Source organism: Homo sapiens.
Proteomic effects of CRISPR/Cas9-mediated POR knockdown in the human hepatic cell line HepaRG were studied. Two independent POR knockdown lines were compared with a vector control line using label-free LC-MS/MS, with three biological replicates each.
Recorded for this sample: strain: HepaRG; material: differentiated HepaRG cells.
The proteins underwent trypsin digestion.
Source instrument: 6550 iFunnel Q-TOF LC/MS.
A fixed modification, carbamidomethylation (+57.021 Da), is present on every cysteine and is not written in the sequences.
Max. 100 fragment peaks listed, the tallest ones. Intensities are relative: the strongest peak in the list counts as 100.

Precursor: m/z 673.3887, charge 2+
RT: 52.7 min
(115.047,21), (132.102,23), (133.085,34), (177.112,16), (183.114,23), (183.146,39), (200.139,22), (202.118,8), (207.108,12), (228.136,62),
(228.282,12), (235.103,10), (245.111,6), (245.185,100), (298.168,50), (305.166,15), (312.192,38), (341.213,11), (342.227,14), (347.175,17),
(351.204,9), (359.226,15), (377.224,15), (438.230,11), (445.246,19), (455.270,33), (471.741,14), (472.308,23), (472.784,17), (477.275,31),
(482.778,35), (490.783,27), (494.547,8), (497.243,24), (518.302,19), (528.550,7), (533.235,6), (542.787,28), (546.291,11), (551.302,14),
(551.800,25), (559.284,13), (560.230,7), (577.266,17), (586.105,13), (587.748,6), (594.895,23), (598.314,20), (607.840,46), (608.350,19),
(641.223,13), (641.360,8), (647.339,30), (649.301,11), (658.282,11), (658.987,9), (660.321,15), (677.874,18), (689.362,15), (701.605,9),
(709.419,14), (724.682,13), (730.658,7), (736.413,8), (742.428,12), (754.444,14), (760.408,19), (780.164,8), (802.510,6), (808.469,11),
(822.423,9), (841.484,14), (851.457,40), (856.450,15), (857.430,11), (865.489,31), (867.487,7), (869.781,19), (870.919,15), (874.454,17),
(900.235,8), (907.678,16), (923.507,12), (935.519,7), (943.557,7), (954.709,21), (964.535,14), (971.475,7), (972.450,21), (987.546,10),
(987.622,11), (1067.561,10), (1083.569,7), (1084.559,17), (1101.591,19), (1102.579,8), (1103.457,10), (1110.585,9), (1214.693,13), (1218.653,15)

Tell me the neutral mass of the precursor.
Computed: 1344.763 Da. Method: (m/z − 1.00728) × 2.

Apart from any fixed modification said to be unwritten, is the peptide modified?
No, nothing to report.

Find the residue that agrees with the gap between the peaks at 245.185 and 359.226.
The difference is 114.041, which corresponds to asparagine (N), residue mass 114.043.

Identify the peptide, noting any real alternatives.
FSPLTTNLINLL
Assignment confidence: 0.99

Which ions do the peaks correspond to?
132.102: y1; 235.103: b2; 245.185: y2; 359.226: y3; 445.246: b4; 472.308: y4; 546.291: b5; 647.339: b6; 856.450: b8-H2O; 857.430: b8-NH3; 874.454: b8; 987.546: b9; 1083.569: b10-H2O; 1084.559: b10-NH3; 1101.591: b10; 1214.693: b11

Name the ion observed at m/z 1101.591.
m/z 1101.591 corresponds to b10, i.e. the first 10 residues (FSPLTTNLIN), charge 1+.

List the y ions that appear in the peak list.
y1, y2, y3 and y4.

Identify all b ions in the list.
b2, b4, b5, b6, b8, b9, b10 and b11.

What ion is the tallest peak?
What appears at m/z 245.185 is y2, namely the last 2 residues (LL), charge 1+.